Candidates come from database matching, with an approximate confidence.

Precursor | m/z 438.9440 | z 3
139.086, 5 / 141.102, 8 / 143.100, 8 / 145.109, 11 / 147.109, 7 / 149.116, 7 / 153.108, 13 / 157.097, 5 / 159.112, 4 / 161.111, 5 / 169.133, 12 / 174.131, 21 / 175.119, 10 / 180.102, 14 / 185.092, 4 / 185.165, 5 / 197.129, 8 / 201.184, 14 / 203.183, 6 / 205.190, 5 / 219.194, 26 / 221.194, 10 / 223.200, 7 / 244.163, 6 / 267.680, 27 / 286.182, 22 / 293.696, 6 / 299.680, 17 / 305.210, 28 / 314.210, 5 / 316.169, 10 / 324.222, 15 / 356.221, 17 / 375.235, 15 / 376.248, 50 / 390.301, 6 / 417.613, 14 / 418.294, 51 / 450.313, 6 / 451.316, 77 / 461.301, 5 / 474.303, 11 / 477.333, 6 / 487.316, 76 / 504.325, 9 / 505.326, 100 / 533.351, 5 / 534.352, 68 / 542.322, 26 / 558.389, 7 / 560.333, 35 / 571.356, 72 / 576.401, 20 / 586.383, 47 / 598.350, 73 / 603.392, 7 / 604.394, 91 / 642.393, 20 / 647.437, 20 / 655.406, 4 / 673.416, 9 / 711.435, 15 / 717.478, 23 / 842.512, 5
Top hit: [+304.2054]-APSIAPVLSR, probability 0.90
Mods: an iTRAQ 8-plex tag on the N-terminus | Calculated mass: 1313.7974 Da | Precursor error: +9.7 ppm | Intensity explained: 23% | Bond coverage: 8 of 9 | Protein: NAD(P)-binding domain-containing protein (PTTT1_LOCUS2834, A0A8J9WZL5) | Residues: 298-307 | Protein's organism: Phaeodactylum tricornutum | Measured neutral mass: 1313.810 Da
Ions assigned: 571.356 y_5, 376.248 b_1, 560.333 b_3, 305.210 tag ion, 542.322 b_3-H2O, 286.182 y_5^2+, 642.393 y_6, 375.235 y_3, 474.303 y_4, 175.119 y_1, 673.416 b_4, 842.512 y_8, 655.406 b_4-H2O

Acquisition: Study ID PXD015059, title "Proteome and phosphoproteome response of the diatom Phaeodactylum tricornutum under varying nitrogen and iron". Sample origin: Phaeodactylum tricornutum. Trypsin digestion, iTRAQ 8-plex labelling, fractionation, IMAC phosphopeptide enrichment for phospho runs, LC-MS/MS on LTQ Orbitrap Velos or Velos Pro. Experimental condition: material: cells. Protease: trypsin. Which instrument? LTQ Orbitrap Velos.